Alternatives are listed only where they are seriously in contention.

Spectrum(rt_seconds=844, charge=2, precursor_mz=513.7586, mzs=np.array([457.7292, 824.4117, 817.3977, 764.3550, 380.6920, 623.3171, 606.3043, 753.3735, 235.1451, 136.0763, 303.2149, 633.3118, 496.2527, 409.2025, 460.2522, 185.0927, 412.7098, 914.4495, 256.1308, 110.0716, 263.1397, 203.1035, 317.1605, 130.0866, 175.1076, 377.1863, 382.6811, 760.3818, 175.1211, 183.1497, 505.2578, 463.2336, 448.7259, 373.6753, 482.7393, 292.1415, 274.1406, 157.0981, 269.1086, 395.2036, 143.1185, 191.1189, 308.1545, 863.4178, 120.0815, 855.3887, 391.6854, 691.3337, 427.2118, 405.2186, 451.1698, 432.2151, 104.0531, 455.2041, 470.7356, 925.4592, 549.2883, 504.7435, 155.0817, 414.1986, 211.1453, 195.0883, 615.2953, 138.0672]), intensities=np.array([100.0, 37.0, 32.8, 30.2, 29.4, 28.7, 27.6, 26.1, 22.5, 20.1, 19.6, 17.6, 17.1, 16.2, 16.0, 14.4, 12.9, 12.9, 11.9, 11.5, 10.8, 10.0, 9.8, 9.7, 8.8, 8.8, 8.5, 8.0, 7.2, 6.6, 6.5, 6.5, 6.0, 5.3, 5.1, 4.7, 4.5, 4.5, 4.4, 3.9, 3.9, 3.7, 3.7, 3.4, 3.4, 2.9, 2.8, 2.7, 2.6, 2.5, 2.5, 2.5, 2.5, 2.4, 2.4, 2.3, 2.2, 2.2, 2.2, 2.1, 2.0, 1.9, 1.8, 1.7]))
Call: TTAFGMDKR
Estimated confidence: 0.99
Modifications: none; Molecular formula: C43H71N13O14S; Calculated monoisotopic mass: 1025.4964 Da; Error: +6.1 ppm; Share of listed intensity explained: 29%; Backbone bonds with an ion: 7 of 8; Precursor neutral mass: 1025.503 Da
Ions assigned:
104.0531 → immonium M
120.0815 → immonium F
175.1076 → a2
175.1211 → y1
185.0927 → b2-H2O
203.1035 → b2
256.1308 → b3-H2O
274.1406 → b3
303.2149 → y2
377.1863 → y6^2
412.7098 → y7^2
451.1698 → int(FGMD)
463.2336 → y8^2
549.2883 → y4
606.3043 → y5
753.3735 → y6
824.4117 → y7
925.4592 → y8
Probable second peptide in the scan: LPGHYGVER (2+, m/z 514.27): b2 211.1453, y4 460.2522, y5 623.3171, y6 760.3818, y7 817.3977, y8 914.4495

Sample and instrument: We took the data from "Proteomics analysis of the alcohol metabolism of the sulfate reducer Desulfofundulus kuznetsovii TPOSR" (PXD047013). Origin (species): Desulfofundulus sp. TPOSR. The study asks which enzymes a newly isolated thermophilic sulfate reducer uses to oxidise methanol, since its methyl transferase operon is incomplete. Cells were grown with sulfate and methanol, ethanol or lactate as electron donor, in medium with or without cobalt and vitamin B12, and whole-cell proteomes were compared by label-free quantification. Experimental condition: strain: TPOSR (DSM 110707); genome: GCF_011393055.1; material: cells; treatment: lactate (20 mM) as electron donor; time: mid-exponential phase. Peptides were produced with trypsin as the protease. Setup: Orbitrap Exploris 480, HCD.